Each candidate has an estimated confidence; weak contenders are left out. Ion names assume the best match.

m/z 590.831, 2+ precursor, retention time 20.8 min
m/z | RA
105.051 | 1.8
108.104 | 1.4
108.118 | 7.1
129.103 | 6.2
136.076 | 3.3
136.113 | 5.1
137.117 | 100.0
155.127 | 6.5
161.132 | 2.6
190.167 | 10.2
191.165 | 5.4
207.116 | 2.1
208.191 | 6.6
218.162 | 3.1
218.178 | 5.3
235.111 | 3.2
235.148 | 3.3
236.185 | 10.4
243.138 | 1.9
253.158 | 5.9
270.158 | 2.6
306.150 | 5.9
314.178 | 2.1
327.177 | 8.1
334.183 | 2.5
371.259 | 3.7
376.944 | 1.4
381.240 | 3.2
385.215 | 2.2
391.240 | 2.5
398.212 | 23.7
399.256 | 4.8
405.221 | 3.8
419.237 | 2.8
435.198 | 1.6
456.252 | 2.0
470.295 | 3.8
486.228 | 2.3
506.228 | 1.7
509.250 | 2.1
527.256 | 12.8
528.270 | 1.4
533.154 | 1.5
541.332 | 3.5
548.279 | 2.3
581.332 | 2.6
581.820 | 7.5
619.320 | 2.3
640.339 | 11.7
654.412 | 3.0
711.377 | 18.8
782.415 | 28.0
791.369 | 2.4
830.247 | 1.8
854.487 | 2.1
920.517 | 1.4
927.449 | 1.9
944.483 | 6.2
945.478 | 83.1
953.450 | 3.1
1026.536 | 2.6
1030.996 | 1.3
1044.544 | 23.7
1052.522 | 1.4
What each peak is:
136.08: imm. Y
137.12: y1-H2O
155.13: y1
207.12: int YA-CO
208.19: a2
218.18: b2-H2O
235.11: int YA
236.19: b2
243.14: int IE
270.16: y2
306.15: int YAA
327.18: y3
371.26: a3
381.24: b3-H2O
385.22: int AAIE
398.21: y4
419.24: b8-NH3^2+
509.25: y5-H2O
527.26: y5
581.82: p-H2O^2+
640.34: y6
654.41: b6
711.38: y7
782.42: y8
854.49: b8
945.48: y9
1026.54: b10
1044.54: y10
Sequences that fit:
#1 K[+8.0142]VYAAIEAGDK[+8.0142], probability 99%
Mods: a heavy SILAC label on K1 and a heavy SILAC label on K11 | Chemical formula: C40[13C]12H85N9[15N]4O17 | Calculated monoisotopic mass: 1179.6470 Da | Intensity explained: 77% | Bond coverage: 10 of 10 | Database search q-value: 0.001 | Organism: Escherichia coli | Measured neutral mass: 1179.647 Da | Residues the ladder does not order: none

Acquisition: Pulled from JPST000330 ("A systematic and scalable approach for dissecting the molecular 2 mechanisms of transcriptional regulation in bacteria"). The sample is from Escherichia coli. The study combines massively parallel reporter assays, DNA affinity chromatography with SILAC mass spectrometry, and information-theoretic modelling to dissect bacterial promoters in Escherichia coli. Promoter DNA regions, such as those of dgoR and purT, are used as baits to identify the transcription factors that bind them, with scrambled DNA as a control. The protease here was trypsin. Instrument: LTQ Orbitrap Elite; fragmentation: HCD.